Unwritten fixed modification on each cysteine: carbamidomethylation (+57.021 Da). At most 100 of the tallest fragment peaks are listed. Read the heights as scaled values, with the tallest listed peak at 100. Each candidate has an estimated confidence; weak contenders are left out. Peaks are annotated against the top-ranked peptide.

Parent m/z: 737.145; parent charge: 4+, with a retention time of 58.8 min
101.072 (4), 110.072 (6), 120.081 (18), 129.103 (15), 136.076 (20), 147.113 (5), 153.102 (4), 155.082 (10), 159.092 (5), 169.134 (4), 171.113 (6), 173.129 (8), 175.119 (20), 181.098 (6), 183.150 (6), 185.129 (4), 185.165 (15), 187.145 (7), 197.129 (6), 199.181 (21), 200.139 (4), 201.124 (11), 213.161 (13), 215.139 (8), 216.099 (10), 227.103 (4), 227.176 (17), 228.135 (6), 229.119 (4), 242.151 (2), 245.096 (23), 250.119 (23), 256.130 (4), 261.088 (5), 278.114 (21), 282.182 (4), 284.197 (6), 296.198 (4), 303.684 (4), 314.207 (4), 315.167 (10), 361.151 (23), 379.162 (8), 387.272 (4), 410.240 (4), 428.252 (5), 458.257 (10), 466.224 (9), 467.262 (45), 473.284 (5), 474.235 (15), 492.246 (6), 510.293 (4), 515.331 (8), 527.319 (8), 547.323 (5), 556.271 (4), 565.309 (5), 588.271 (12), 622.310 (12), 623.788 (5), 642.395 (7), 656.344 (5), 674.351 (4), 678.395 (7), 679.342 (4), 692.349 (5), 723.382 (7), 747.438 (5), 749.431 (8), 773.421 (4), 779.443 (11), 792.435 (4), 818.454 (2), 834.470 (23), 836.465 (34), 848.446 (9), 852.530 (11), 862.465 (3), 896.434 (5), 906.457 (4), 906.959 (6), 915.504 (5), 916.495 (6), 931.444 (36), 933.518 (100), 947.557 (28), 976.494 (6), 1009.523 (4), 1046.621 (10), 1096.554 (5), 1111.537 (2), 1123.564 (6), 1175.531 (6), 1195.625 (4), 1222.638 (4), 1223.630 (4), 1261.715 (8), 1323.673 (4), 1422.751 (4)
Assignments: y(8) 933.518 | y(8)++ 467.262 | y(7) 836.465 | a(2) 250.119 | b(3)-H2O 361.151 | b(2) 278.114 | imm. Y 136.076 | y(1) 175.119 | imm. F 120.081 | b(4)-H2O 474.235 | int(LV-CO) 185.165 | int(LV) 213.161 | int(VT) 201.124 | y(6) 779.443 | y(8)-H2O++ 458.257 | int(PG) 155.082 | int(TL) 215.139 | int(VT-CO) 173.129 | y(4) 515.331 | b(3) 379.162 | int(TL-CO) 187.145 | y(5) 678.395 | imm. H 110.072 | int(LG) 171.113 | b(4) 492.246 | int(NL) 228.135 | int(VP) 197.129 | y(8)-NH3 916.495 | y(8)-H2O 915.504 | y(11)-NH3++ 565.309 | b(2)-NH3 261.088 | imm. Q 101.072 | y(3) 387.272 | b(7)-H2O 773.421 | int(VP-CO) 169.134 | int(NL-CO) 200.139 | int(TLV-H2O) 296.198 | b(11) 1222.638 | int(TLV) 314.207 | b(6)-H2O 674.351 | int(PGT) 256.130 | y(16)++ 862.465 | y(7)-H2O 818.454 | int(QL) 242.151
Possible identities:
1. NYTLVTVFGNLHQAQLGGVPGTYQLVR | very likely, 90%
Modified residues: none | Molecular formula: C134H209N37O38 | Theoretical neutral mass: 2944.5559 Da | Explained intensity: 54% | Bonds covered: 11 of 26 | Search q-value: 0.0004 | Source protein: Nuclear pore complex protein Nup93 (NUP93, Q8N1F7) | Residues: 268-294 | Taxon: Homo sapiens | Measured neutral mass: 2944.551 Da

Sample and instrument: Sample conditions: material: SDS-PAGE gel band of immunoprecipitate; treatment: immunoprecipitation with monoclonal antibody; extract: antibody pull-down, in-gel digest. The peptides come from proteins digested with trypsin. Fragmented by HCD.